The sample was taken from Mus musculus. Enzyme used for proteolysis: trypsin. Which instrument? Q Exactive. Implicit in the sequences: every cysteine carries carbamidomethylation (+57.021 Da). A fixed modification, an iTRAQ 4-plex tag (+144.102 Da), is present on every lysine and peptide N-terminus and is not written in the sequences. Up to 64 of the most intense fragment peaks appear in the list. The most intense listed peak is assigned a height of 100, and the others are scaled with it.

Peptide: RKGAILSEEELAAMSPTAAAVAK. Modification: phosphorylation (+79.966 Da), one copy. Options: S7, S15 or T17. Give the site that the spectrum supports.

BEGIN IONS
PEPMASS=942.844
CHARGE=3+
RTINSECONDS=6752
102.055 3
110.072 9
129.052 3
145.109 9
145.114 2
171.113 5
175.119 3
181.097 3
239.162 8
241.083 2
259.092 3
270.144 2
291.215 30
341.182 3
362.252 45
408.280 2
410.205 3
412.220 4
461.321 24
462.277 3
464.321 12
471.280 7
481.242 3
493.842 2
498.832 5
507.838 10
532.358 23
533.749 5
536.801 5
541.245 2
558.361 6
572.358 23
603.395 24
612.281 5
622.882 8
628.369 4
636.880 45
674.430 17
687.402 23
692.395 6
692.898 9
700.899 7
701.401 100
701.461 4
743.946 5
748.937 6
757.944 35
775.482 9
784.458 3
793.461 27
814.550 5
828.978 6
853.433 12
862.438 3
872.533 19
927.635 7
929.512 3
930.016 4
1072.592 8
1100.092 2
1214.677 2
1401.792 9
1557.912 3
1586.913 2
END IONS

RKGAILSEEELAAMS(ph)PTAAAVAK, modified at S15. S15 accounts for y7 at 775.482 and y8 at 872.533, which T17 cannot do. b9^2 at 636.880, b10^2 at 701.401 and b11^2 at 757.944 can be explained by S15 but not by S7.

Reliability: high, 99%
Ions assigned:
291.215 → y1
362.252 → y2
461.321 → y3
532.358 → y4
603.395 → y5
674.430 → y6
775.482 → y7
872.533 → y8
701.461 → b4
814.550 → b5
927.635 → b6
464.321 → b6^2
507.838 → b7^2
572.358 → b8^2
636.880 → b9^2
1401.792 → b10
701.401 → b10^2
757.944 → b11^2
793.461 → b12^2
828.978 → b13^2
471.280 → y9-98^2
1072.592 → y10-98
536.801 → y10-98^2
1214.677 → y12-98
498.832 → b7-18^2
628.369 → b9-17^2
692.395 → b10-18^2
748.937 → b11-18^2
784.458 → b12-18^2
171.113 → int. AV
241.083 → int. EE-18
259.092 → int. EE
270.144 → int. PTA
341.182 → int. PTAA
412.220 → int. PTAAA
102.055 → Imm-E
145.109 → cleaved tag
692.898 → b10-18^2 M+1